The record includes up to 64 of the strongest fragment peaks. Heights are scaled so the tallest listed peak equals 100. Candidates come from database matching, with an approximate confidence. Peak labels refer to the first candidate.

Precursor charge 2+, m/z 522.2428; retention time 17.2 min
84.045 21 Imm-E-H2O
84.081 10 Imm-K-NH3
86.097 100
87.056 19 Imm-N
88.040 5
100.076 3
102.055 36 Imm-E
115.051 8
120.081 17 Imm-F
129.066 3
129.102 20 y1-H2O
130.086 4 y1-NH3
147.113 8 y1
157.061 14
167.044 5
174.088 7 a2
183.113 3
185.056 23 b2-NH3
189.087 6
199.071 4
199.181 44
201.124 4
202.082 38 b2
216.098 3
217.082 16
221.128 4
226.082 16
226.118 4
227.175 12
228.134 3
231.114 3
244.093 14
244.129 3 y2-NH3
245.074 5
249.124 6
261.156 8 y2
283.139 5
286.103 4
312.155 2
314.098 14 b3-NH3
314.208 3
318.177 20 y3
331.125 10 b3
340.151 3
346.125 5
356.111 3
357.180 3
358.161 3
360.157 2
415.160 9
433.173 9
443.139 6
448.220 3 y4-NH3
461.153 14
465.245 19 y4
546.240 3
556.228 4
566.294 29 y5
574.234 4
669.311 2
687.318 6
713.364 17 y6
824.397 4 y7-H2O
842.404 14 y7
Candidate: SNEFTFGNK (0.99)
Modified residues: none | Elemental formula: C46H66N12O16 | Calculated mass: 1042.4720 Da | Error: -0.9 ppm | Bond coverage: 7 of 8 | Neutral mass: 1042.471 Da

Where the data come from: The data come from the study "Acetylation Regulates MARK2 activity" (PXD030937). organism=Homo sapiens. Sample conditions: strain: 293A; material: immunopurified MARK2 gel band from transfected cells; genotype: MARK2-K82R (kinase inactive) overexpression. Protease for the digest: trypsin. The measurements used Q Exactive HF as the mass spectrometer and HCD for fragmentation.